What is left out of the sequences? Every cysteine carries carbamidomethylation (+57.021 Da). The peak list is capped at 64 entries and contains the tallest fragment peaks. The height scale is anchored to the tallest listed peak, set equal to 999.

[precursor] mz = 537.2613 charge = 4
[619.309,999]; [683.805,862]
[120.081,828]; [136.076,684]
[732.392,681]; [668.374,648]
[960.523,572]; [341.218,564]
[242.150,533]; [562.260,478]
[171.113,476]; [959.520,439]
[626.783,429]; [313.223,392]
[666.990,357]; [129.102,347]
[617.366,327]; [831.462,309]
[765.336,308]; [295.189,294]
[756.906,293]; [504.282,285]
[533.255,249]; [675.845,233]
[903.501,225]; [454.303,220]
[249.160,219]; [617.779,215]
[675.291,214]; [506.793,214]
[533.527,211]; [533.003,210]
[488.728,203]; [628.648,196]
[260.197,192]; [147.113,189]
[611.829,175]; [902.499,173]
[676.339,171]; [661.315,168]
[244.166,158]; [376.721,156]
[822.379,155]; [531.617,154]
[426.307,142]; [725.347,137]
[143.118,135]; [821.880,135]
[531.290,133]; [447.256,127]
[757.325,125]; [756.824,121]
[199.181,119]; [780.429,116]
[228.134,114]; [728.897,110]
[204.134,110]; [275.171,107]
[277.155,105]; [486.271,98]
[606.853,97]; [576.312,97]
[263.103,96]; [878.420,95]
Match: FDKILYNEFNHYDTAAGK
Match confidence: 0.99
PTMs: none; Formula: C99H140N24O30; Precursor error: -0.3 ppm; Bond coverage: 14 of 17; Order not fixed by the main ion series: N10-H11, Y12-D13, T14-A15
Labelled peaks: y12++ at 683.805, immonium F at 120.081, immonium Y at 136.076, y10++ at 562.260, y11++ at 626.783, y17+++ at 666.990, y1-H2O at 129.102, b5 at 617.366, y13++ at 765.336, b4 at 504.282, p-NH3++++ 13C at 533.255, y11-H2O++ at 617.779, y12-NH3++ at 675.291, p-NH3++++ at 533.003, y9++ at 488.728, y16+++ at 628.648, y1 at 147.113, y14++ 13C at 822.379, y7 at 725.347, y14++ at 821.880, y5 at 447.256, y13-NH3++ 13C at 757.325, y13-NH3++ at 756.824, b6 at 780.429, y2 at 204.134, y3 at 275.171, b4-H2O at 486.271, b2 at 263.103, y15++ at 878.420

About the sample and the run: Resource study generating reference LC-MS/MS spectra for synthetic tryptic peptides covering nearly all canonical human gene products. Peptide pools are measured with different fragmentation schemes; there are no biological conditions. MS/MS fragmentation: HCD. No biological sample was used; the peptides were synthesised.